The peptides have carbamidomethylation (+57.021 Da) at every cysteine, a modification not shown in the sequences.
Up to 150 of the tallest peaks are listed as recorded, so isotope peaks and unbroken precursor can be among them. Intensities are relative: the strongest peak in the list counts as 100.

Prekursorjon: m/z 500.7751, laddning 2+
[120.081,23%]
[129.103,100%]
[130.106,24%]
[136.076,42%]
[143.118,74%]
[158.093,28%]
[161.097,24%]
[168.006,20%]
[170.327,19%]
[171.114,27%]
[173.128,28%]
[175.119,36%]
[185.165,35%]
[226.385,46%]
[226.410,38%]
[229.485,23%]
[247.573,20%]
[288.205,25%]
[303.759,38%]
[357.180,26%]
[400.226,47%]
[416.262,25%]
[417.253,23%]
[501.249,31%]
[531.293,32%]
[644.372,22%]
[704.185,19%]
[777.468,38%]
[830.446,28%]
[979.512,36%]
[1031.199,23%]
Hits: {"GLADLNEIR": "99%"}
PTMs: none
Precursor error: +0.7 ppm
Bonds covered: 6 of 8
Protein's organism: Drosophila melanogaster
Measured neutral mass: 999.536 Da
Order taken from the database: G1-L2, A3-D4
Annotated peaks: 175.119 [y1] | 288.205 [y2] | 417.253 [y3] | 531.293 [y4] | 644.372 [y5] | 830.446 [y7] | 171.114 [b2] | 357.180 [b4] | 158.093 [y1-NH3] | 400.226 [y3-NH3] | 143.118 [a2]

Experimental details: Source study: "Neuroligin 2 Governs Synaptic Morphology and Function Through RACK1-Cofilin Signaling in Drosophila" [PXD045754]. Taxon: Drosophila melanogaster. The study asks how Drosophila Neuroligin 2 (DNlg2) controls F-actin assembly at the neuromuscular junction. Mass spectrometry was used to find DNlg2-interacting proteins. One experiment used GFP-Trap pull-down of EGFP-tagged DNlg2 against a GFP-only control. The other used GST pull-downs of the extracellular and intracellular DNlg2 fragments incubated with adult fly head lysate. Experimental condition: extract: affinity pull-down. The peptides result from digestion with trypsin. Fragmentation was carried out by HCD, with Q Exactive as the instrument.